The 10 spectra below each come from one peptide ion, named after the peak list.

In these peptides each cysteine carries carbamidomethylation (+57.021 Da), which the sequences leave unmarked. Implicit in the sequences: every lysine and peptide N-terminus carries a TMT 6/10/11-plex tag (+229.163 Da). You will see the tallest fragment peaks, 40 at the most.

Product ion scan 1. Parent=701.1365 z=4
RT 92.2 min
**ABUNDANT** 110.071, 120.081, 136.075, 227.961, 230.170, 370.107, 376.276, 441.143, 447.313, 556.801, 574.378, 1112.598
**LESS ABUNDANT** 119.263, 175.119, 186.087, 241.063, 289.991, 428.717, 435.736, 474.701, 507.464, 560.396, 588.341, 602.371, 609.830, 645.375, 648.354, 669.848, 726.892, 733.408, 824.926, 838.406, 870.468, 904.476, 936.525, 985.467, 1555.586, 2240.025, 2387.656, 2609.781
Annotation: 110.07 [H immonium], 120.08 [F immonium], 136.08 [Y immonium], 186.09 [internal-NA], 230.17 [tag ion], 376.28 [y1], 435.74 [b6²⁺], 447.31 [y2], 556.80 [b8²⁺], 560.40 [y3], 669.85 [b10²⁺], 733.41 [b5], 824.93 [b13-H2O²⁺], 870.47 [b6], 1112.60 [b8]
Candidates:
* FAGIDHIEPEIQSYINANLAK (confidence 0.90)
Molecular formula: C122[13C]8H203N29[15N]2O37
Matched intensity: 52%
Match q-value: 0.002
Protein's organism: Drosophila melanogaster

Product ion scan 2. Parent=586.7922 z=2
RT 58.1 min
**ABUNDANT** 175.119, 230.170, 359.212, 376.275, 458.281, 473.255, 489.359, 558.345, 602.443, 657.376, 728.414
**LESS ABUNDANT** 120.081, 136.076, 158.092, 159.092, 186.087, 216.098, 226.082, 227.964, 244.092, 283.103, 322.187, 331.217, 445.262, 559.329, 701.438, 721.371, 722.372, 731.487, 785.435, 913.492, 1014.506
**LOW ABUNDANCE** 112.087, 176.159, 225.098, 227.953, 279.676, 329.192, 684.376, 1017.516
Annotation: 112.09 [R-NH3 immonium], 120.08 [F immonium], 158.09 [y1-NH3], 175.12 [y1], 230.17 [tag ion], 322.19 [y2]
Candidates:
* DFETEFR (confidence 0.90)
Molecular formula: C50[13C]4H78N11[15N]O17
Matched intensity: 17%
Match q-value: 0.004
Protein's organism: Drosophila melanogaster

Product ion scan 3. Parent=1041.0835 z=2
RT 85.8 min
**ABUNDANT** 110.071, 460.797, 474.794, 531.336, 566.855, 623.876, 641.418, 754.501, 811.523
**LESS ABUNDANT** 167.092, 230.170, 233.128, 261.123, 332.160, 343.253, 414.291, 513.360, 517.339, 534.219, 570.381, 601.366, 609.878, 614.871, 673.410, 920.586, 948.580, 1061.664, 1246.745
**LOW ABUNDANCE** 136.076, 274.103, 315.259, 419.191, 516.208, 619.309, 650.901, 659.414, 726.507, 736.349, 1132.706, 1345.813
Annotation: 110.07 [H immonium], 136.08 [Y immonium], 230.17 [tag ion], 233.13 [internal-PY-CO], 261.12 [internal-PY], 274.10 [internal-ASD], 315.26 [a1], 332.16 [internal-PYA], 343.25 [b1], 414.29 [b2], 419.19 [internal-PYAS], 513.36 [b3], 531.34 [b9²⁺], 534.22 [internal-PYASD], 566.86 [b10²⁺], 570.38 [b4], 614.87 [b11-H2O²⁺], 623.88 [b11²⁺], 641.42 [b5], 673.41 [b12²⁺], 726.51 [a6], 736.35 [y7], 754.50 [b6], 811.52 [b7], 920.59 [a8], 948.58 [b8], 1061.66 [b9], 1132.71 [b10], 1246.75 [b11], 1345.81 [b12]
Candidates:
* LAVGAIGHLANVPYASDLA (confidence 0.99)
Molecular formula: C92[13C]4H154N23[15N]O27
Matched intensity: 77%
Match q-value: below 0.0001
Protein's organism: Drosophila melanogaster

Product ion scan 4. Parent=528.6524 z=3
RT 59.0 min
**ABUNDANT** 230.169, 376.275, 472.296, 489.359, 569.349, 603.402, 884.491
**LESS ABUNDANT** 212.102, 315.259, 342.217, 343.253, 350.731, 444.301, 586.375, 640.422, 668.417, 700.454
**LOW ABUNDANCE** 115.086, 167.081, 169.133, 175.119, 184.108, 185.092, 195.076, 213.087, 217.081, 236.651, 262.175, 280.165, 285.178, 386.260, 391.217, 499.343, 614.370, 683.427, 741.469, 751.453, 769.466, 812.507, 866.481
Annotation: 184.11 [internal-PN-CO], 185.09 [internal-DP-CO], 212.10 [internal-PN], 213.09 [internal-DP], 217.08 [internal-TD], 230.17 [tag ion], 315.26 [a1], 342.22 [y4-NH3²⁺], 343.25 [b1], 350.73 [y4²⁺], 376.28 [y1], 444.30 [a2], 472.30 [b2], 489.36 [y2], 569.35 [b3], 586.38 [y3-NH3], 603.40 [y3], 640.42 [a4], 668.42 [b4], 683.43 [y4-NH3], 700.45 [y4], 741.47 [a5], 751.45 [b5-H2O], 769.47 [b5], 866.48 [b6-H2O], 884.49 [b6]
Candidates:
* IEPVTDPNLK (confidence 0.99)
Molecular formula: C66[13C]8H124N14[15N]2O21
Matched intensity: 91%
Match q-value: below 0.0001
Protein's organism: Drosophila melanogaster

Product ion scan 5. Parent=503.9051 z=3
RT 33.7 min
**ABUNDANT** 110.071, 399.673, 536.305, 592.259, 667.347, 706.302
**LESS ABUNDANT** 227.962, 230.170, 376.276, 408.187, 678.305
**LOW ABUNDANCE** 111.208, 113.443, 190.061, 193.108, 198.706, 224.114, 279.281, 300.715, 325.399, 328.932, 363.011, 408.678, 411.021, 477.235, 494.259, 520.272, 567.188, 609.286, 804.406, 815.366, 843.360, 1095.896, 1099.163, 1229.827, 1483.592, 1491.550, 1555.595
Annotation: 110.07 [H immonium], 230.17 [tag ion], 376.28 [y1], 477.24 [b2], 536.31 [y2], 592.26 [b3], 667.35 [y3], 678.31 [a4], 706.30 [b4], 804.41 [y4], 815.37 [a5], 843.36 [b5]
Candidates:
* SCDNHMCK (confidence 0.99)
Molecular formula: C54[13C]8H102N16[15N]2O19S3
Matched intensity: 68%
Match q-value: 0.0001
Protein's organism: Drosophila melanogaster

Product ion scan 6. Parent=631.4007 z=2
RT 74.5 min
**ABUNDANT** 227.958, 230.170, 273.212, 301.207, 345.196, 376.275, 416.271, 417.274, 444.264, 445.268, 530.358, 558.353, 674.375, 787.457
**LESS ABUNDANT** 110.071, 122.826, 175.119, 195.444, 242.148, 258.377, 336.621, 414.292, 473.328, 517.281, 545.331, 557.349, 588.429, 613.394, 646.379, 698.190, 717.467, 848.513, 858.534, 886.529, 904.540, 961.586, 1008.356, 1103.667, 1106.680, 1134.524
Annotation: 230.17 [tag ion], 273.21 [a1], 301.21 [b1], 376.28 [y1], 414.29 [b2], 545.33 [b3], 588.43 [y3], 646.38 [a4], 674.38 [b4], 717.47 [y4], 787.46 [b5], 848.51 [y5], 858.53 [a6], 886.53 [b6], 961.59 [y6]
Candidates:
* ALMELVK (confidence 0.99)
Molecular formula: C52[13C]8H106N10[15N]2O14S
Matched intensity: 41%
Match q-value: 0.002
Protein's organism: Drosophila melanogaster

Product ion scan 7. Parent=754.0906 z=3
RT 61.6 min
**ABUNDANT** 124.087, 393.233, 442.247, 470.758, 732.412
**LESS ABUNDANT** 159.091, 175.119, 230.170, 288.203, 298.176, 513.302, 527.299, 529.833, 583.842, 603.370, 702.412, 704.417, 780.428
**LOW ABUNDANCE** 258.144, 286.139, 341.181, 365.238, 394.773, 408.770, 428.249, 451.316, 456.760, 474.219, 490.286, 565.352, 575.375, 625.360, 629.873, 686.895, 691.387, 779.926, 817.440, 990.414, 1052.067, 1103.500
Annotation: 175.12 [y1], 230.17 [tag ion], 288.20 [y2], 408.77 [b4²⁺], 529.83 [b6²⁺], 565.35 [b7²⁺], 629.87 [b8²⁺], 686.90 [b9²⁺], 702.41 [y6], 779.93 [b11²⁺], 780.43 [b11²⁺ isotope], 817.44 [y7]
Candidates:
* AKGTLEAENADLATELR (confidence 0.90)
Molecular formula: C91[13C]8H168N24[15N]2O33
Matched intensity: 18%
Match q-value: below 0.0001

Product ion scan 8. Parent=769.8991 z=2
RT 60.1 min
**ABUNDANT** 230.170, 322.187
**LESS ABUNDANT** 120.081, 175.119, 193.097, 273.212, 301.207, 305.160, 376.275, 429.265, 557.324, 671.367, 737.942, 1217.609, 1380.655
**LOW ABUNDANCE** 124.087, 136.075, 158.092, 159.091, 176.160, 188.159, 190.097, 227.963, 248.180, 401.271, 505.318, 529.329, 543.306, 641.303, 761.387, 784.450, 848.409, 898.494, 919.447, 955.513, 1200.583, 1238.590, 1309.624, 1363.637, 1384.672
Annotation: 120.08 [F immonium], 158.09 [y1-NH3], 175.12 [y1], 230.17 [tag ion], 273.21 [a1], 301.21 [b1], 305.16 [y2-NH3], 322.19 [y2], 401.27 [a2], 429.27 [b2], 529.33 [a3], 557.32 [b3], 641.30 [y5], 671.37 [b4], 761.39 [p-NH3²⁺], 784.45 [b5], 898.49 [b6], 955.51 [b7], 1200.58 [b9-NH3], 1217.61 [b9], 1238.59 [y10]
Candidates:
* AQQNINGFDFR (confidence 0.99)
Molecular formula: C65[13C]4H104N19[15N]O20
Matched intensity: 71%
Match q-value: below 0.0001
Protein's organism: Drosophila melanogaster

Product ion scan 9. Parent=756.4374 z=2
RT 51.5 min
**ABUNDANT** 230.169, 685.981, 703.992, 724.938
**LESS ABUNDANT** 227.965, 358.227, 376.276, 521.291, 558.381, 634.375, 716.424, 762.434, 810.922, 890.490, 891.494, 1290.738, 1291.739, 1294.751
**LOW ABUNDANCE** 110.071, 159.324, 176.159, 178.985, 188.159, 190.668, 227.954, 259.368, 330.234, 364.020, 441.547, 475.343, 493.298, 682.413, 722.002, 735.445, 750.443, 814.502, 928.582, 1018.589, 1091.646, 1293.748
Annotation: 230.17 [tag ion], 330.23 [a1], 358.23 [b1], 376.28 [y1], 475.34 [y2], 493.30 [a2], 521.29 [b2], 558.38 [y3-CH4SO], 634.38 [b3], 750.44 [y4], 762.43 [b4], 814.50 [y5-CH4SO], 890.49 [b5], 891.49 [b5 isotope]
Candidates:
* QYLQQM[Oxidation]VK (confidence 0.99)
Molecular formula: C62[13C]8H116N14[15N]2O18S
Matched intensity: 30%
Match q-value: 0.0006
Protein's organism: Drosophila melanogaster

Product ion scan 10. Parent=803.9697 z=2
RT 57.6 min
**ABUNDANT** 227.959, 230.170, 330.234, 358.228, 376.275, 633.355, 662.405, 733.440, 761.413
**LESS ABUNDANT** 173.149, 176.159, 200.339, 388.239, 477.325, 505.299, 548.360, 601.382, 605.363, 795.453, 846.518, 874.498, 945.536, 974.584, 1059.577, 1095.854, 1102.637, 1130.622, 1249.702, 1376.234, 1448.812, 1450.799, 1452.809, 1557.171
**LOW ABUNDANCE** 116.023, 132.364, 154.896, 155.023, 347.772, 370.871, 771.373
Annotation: 230.17 [tag ion], 330.23 [a1], 358.23 [b1], 376.28 [y1], 477.33 [y2], 505.30 [b2], 548.36 [y3], 605.36 [a3], 633.36 [b3], 662.41 [y4], 733.44 [y5], 761.41 [b4], 795.45 [p-NH3²⁺], 846.52 [y6], 874.50 [b5], 945.54 [b6], 974.58 [y7], 1059.58 [b7], 1102.64 [y8], 1130.62 [b8], 1249.70 [y9]
Candidates:
* QFQQLANATK (confidence 0.99)
Molecular formula: C66[13C]8H121N17[15N]2O20
Matched intensity: 72%
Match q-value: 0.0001

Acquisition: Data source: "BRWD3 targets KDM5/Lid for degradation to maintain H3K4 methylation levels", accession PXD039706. The sample originates from Drosophila melanogaster. Experimental condition: material: embryos; time: 18-24 h after egg laying; extract: anti-HA immunoprecipitation; mixed conditions: BRWD3-HA IP and Oregon-R control IP, 3 replicates each. Digestion was done with trypsin. Spectra from Orbitrap Fusion, fragmentation method HCD.